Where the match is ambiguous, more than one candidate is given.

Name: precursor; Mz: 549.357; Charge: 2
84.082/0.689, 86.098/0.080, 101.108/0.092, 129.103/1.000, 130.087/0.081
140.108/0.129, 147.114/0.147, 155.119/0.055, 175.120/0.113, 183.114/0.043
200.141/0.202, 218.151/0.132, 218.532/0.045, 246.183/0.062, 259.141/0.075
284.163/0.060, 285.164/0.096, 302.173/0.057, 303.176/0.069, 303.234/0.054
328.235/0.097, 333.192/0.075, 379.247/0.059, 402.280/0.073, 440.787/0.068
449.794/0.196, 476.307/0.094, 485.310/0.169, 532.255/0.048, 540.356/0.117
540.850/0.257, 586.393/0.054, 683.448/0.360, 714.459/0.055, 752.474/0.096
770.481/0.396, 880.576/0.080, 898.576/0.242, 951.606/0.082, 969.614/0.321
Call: unassigned
Precursor neutral mass: 1096.699 Da

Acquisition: Derived from Homo sapiens. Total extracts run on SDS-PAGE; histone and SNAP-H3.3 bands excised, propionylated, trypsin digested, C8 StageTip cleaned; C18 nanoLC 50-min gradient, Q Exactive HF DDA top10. Recorded for this sample: strain: U2OS; material: cells (histone gel bands from total extract). Enzyme: trypsin. Instrument: Q Exactive HF, HCD.